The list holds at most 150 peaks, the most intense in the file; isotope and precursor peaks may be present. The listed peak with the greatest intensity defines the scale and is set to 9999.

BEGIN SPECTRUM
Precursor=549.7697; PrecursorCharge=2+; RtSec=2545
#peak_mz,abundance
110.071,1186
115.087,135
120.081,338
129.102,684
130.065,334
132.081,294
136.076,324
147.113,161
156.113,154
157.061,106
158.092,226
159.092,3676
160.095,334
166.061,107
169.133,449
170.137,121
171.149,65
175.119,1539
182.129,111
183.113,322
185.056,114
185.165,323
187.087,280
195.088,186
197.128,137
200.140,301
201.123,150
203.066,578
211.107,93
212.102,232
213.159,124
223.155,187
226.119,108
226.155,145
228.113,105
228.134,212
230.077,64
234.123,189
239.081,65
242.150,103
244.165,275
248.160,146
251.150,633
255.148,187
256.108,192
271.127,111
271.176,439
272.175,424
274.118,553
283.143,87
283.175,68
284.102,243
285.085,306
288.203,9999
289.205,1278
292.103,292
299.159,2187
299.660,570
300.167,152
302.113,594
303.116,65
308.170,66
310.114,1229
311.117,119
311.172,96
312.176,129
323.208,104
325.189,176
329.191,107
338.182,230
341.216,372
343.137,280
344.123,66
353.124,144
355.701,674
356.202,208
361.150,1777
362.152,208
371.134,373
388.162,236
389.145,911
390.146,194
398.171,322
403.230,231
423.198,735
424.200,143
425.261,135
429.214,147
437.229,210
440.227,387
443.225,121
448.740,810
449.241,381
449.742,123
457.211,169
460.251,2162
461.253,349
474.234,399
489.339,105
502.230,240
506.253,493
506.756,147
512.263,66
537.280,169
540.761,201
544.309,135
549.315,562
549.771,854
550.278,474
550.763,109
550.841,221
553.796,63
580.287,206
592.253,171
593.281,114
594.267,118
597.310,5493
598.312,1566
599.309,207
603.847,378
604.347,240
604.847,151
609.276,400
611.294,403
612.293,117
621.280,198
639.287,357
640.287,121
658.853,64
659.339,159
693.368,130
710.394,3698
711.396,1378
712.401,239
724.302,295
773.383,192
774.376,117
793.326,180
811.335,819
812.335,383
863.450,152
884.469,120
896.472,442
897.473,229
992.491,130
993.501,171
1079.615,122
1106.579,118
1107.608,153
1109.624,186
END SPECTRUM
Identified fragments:
175.119: y1 +R
288.203: y2 +L
403.230: y3 +D
460.251: y4 +G
597.310: y5 +H
299.159: y5++
710.394: y6 +L
355.701: y6++
896.472: y7 +W
448.740: y7++
506.253: y8++ +N[+0.9840]
203.066: b2 +SN[+0.9840]
389.145: b3 +W
502.230: b4 +L
639.287: b5 +H
811.335: b7 +GD
158.092: y1-NH3
271.176: y2-NH3
443.225: y4-NH3
580.287: y5-NH3
693.368: y6-NH3
440.227: y7-NH3++
185.056: b2-H2O
371.134: b3-H2O
621.280: b5-H2O
793.326: b7-H2O
361.150: a3
474.234: a4
611.294: a5
540.761: precursor-H2O++
549.771: precursor++
195.088: int HG
223.155: int LH-CO
251.150: int LH
274.118: int N[+0.9840]W-CO
302.113: int N[+0.9840]W
308.170: int LHG
310.114: int HGD
423.198: int LHGD
437.229: int WLH
110.071: H immonium
159.092: W immonium
160.095: W immonium isotope
289.205: y2 isotope
299.660: y5++ isotope
303.116: int N[+0.9840]W isotope
311.117: int HGD isotope
356.202: y6++ isotope
362.152: a3 isotope
390.146: b3 isotope
424.200: int LHGD isotope
449.241: y7++ isotope
449.742: y7++ 2nd isotope
461.253: y4 isotope
506.756: y8++ isotope
598.312: y5 isotope
599.309: y5 2nd isotope
612.293: a5 isotope
640.287: b5 isotope
711.396: y6 isotope
712.401: y6 2nd isotope
812.335: b7 isotope
897.473: y7 isotope
Best match: SN[+0.9840]WLHGDLR (0.99)
Molecular formula: C48H71N15O15
Mass error: -0.5 ppm
Share of listed intensity explained: 76%
Cleavages seen: 8 of 8
Organism: Homo sapiens
Measured neutral mass: 1097.525 Da
Order taken from the database: none

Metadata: The material is from Homo sapiens. Acquired with HCD fragmentation.